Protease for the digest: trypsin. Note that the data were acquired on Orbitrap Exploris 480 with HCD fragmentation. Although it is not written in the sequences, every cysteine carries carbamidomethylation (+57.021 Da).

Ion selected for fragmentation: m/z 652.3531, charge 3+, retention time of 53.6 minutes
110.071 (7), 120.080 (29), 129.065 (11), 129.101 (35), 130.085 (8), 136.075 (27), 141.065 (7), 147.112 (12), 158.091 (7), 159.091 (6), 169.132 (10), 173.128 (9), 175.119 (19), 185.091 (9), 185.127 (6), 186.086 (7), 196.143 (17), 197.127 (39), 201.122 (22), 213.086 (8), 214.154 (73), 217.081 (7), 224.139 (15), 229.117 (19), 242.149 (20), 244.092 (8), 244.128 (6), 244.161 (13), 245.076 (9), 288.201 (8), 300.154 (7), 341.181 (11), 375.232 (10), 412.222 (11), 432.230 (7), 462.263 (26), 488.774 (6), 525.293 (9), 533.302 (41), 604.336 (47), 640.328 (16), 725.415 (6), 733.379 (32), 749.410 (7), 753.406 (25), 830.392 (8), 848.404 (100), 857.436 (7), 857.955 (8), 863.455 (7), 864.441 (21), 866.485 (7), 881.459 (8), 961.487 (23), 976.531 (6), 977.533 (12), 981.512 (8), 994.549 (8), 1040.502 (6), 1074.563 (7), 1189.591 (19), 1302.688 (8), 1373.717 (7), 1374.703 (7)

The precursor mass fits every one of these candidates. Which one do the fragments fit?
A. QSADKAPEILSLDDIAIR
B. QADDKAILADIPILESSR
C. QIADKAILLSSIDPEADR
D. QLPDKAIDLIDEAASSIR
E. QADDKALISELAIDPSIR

The answer is D.

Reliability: high, 99%
Fragment matches:
* 158.091 = y1-17
* 173.128 = int SI-28
* 175.119 = y1
* 185.091 = int PD-28
* 185.127 = int AI
* 201.122 = int SI
* 213.086 = int PD
* 214.154 = a2
* 217.081 = int DE-28
* 224.139 = b2-18
* 229.117 = int ID
* 242.149 = b2
* 244.128 = int DK
* 245.076 = int DE
* 288.201 = y2
* 300.154 = int AID
* 341.181 = int PDK
* 375.232 = y3
* 432.230 = b8-18^2+
* 462.263 = y4
* 488.774 = b9-18^2+
* 533.302 = y5
* 604.336 = y6
* 640.328 = int PDKAID
* 733.379 = y7
* 749.410 = b7-17
* 830.392 = y8-18
* 848.404 = y8
* 863.455 = b8-18
* 864.441 = b8-17
* 881.459 = b8
* 961.487 = y9
* 976.531 = b9-18
* 994.549 = b9
* 1074.563 = y10
* 1189.591 = y11
* 1302.688 = y12
* 1373.717 = y13